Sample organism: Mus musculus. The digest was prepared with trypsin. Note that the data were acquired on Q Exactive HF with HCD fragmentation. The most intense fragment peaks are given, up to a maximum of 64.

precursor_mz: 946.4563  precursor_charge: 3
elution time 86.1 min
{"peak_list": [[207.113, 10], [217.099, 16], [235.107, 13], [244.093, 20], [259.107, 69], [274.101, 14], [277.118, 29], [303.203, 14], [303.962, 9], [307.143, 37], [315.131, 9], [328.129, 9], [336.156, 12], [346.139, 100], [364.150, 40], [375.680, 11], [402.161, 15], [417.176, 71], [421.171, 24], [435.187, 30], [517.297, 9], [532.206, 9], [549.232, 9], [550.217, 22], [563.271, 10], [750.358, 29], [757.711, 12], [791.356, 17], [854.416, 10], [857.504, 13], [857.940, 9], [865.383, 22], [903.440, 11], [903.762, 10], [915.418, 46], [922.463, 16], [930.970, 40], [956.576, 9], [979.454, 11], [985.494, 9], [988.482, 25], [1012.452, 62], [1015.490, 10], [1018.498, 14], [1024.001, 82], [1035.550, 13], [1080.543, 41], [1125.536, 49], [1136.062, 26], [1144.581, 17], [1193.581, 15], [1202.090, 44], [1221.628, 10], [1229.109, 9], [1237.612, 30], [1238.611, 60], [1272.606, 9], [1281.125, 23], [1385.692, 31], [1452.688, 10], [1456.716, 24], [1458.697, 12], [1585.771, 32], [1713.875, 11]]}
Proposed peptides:
* (+42.01)-SFSADQIADFKEAFLLFDRTGEC(+57.02)K	0.99
Calculated monoisotopic mass: 2836.3378 Da
Precursor error: +3.3 ppm
Intensity explained: 85%
Bond coverage: 19 of 23
Neutral mass: 2836.347 Da
Stretches of unproven order: R19-E22, C23-K24
Fragment annotation: 307.143 y2, 750.358 y6, 375.680 y6(2+), 865.383 y7, 1012.452 y8, 1125.536 y9, 563.271 y9(2+), 1238.611 y10, 1385.692 y11, 1456.716 y12, 1585.771 y13, 1713.875 y14, 930.970 y15(2+), 988.482 y16(2+), 1024.001 y17(2+), 1080.543 y18(2+), 1144.581 y19(2+), 1202.090 y20(2+), 1237.612 y21(2+), 1281.125 y22(2+), 854.416 y22(3+), 903.440 y23(3+), 277.118 b2, 364.150 b3, 435.187 b4, 550.217 b5, 791.356 b7, 922.463 y15-NH3(2+), 1015.490 y17-NH3(2+), 1136.062 y19-NH3(2+), 1193.581 y20-NH3(2+), 1272.606 y22-NH3(2+), 259.107 b2-H2O, 346.139 b3-H2O, 417.176 b4-H2O, 532.206 b5-H2O, 336.156 a3, 207.113 int FS-CO, 217.099 int FS-H2O, 235.107 int FS, 244.093 int DQ, 274.101 int SAD, 315.131 int ADQ, 402.161 int SADQ, 421.171 int FSAD